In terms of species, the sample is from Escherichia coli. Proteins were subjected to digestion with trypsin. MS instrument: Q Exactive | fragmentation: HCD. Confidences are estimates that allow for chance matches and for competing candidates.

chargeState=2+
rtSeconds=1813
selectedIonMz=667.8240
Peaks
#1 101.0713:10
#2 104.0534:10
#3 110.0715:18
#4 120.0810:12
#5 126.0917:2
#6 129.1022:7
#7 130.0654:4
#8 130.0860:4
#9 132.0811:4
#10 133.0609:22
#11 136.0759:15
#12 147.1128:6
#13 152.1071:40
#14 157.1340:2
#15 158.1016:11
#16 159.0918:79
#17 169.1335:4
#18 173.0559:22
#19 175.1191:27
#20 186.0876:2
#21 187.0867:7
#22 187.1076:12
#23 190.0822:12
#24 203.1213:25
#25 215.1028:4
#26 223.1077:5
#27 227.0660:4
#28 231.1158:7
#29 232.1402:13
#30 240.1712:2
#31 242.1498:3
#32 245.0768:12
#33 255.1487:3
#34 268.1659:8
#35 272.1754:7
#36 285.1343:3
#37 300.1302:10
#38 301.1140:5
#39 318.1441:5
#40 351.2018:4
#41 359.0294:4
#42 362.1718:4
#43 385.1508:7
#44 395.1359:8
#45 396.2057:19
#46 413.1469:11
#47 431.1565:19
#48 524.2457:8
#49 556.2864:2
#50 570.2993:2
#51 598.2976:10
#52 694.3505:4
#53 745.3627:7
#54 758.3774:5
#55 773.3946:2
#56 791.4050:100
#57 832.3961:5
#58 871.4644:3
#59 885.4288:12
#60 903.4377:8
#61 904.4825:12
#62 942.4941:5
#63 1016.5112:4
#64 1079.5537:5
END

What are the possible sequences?
EDWIPK[+42.0106]FSDR (confidence 0.90)

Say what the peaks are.
791.4050 -> y6 | 159.0918 -> immonium W | 175.1191 -> y1 | 396.2057 -> y6++ | 431.1565 -> b3 | 120.0810 -> immonium F | 904.4825 -> y7 | 245.0768 -> b2 | 413.1469 -> b3-H2O | 268.1659 -> PK[+42.0106] internal | 524.2457 -> y4 | 227.0660 -> b2-H2O | 694.3505 -> y5 | 126.0917 -> immonium K(ac)-NH3 | 773.3946 -> y6-H2O | 240.1712 -> PK[+42.0106]-CO internal

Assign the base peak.
The ion y6 accounts for m/z 791.4050: the last 6 residues (PKFSDR), charge 1+.